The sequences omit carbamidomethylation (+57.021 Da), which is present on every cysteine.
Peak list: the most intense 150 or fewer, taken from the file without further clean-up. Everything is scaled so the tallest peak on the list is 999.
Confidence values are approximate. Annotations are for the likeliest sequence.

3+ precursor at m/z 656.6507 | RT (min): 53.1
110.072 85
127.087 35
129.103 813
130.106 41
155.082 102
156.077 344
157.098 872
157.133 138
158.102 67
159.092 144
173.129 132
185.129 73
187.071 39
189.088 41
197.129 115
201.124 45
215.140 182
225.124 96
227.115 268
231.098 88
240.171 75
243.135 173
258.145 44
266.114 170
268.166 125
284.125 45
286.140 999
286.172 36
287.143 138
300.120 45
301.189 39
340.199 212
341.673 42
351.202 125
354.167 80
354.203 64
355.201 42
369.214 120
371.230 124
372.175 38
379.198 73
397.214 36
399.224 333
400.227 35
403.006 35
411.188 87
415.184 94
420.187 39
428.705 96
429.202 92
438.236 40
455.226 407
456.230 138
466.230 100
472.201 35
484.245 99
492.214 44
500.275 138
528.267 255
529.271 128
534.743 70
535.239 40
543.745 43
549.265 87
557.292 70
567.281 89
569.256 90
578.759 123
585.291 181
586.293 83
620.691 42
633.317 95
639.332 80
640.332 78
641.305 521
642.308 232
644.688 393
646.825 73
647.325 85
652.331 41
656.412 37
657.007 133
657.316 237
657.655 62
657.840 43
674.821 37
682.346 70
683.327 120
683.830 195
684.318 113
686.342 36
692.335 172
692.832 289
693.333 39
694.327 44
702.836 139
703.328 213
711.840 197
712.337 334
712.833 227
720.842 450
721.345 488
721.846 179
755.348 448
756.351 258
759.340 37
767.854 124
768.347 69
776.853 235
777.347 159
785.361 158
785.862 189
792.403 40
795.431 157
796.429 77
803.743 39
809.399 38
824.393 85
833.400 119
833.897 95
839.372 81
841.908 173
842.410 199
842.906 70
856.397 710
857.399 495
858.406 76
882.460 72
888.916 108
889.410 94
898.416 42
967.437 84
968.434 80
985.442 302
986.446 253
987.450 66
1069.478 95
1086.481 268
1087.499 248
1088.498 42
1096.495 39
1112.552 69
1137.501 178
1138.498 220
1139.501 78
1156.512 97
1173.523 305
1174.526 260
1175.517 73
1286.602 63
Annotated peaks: 156.08 = y1, 227.12 = y2, 340.20 = y3, 455.23 = y4, 641.31 = y5, 755.35 = y6, 856.40 = y7, 428.71 = y7++, 985.44 = y8, 1086.48 = y9, 543.75 = y9++, 1173.52 = y10, 1286.60 = y11, 692.34 = y12++, 720.84 = y13++, 785.36 = y14++, 841.91 = y15++, 157.10 = b2, 286.14 = b3, 399.22 = b4, 528.27 = b5, 585.29 = b6, 682.35 = b7, 795.43 = b8, 882.46 = b9, 1112.55 = b11, 839.37 = y7-NH3, 420.19 = y7-NH3++, 967.44 = y8-H2O, 534.74 = y9-H2O++, 683.33 = y12-H2O++, 711.84 = y13-H2O++, 712.34 = y13-NH3++, 776.85 = y14-NH3++, 833.40 = y15-NH3++, 567.28 = b6-H2O, 129.10 = a2, 258.15 = a3, 371.23 = a4, 500.28 = a5, 557.29 = a6, 127.09 = int GP-CO, 155.08 = int GP, 157.13 = int IA-CO, 173.13 = int LS-CO, 185.13 = int IA, 187.07 = int EG, 189.09 = int ST, 201.12 = int LS, 215.14 = int EI-CO, 225.12 = int EI-H2O, 231.10 = int TE, 243.14 = int EI, 266.11 = int EGP-H2O, 268.17 = int GPL, 284.13 = int EGP, 354.17 = int EIE-H2O, 355.20 = int GPLS, 372.18 = int EIE, 429.20 = int EIEG, 110.07 = Imm-H, 159.09 = Imm-W, 130.11 = a2 isotope, 158.10 = b2 isotope, 287.14 = b3 isotope, 400.23 = b4 isotope, 456.23 = y4 isotope, 529.27 = b5 isotope, 586.29 = b6 isotope, 642.31 = y5 isotope, 683.83 = y12-H2O++ isotope, 692.83 = y12++ isotope, 693.33 = y12++ 2nd isotope, 712.83 = y13-NH3++ isotope, 721.35 = y13++ isotope, 721.85 = y13++ 2nd isotope, 756.35 = y6 isotope, 785.86 = y14++ isotope, 796.43 = b8 isotope, 833.90 = y15-NH3++ isotope, 842.41 = y15++ isotope, 842.91 = y15++ 2nd isotope, 857.40 = y7 isotope, 858.41 = y7 2nd isotope, 968.43 = y8-H2O isotope, 986.45 = y8 isotope, 987.45 = y8 2nd isotope, 1174.53 = y10 isotope
Interpretation: GVEIEGPLSTETNWDIAH
Confidence: firm
Other contenders: nothing close
Modifications: none
Precursor mass error: +1.5 ppm
Explained intensity: 75%
Cleavages seen: 16 of 17
Protein match: Proteasome subunit beta type-4 (PSMB4, P28070)
Protein positions: 241-258
Taxon: Homo sapiens
Neutral mass: 1966.930 Da

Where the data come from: The sample was prepared from Homo sapiens. Fragmentation = HCD.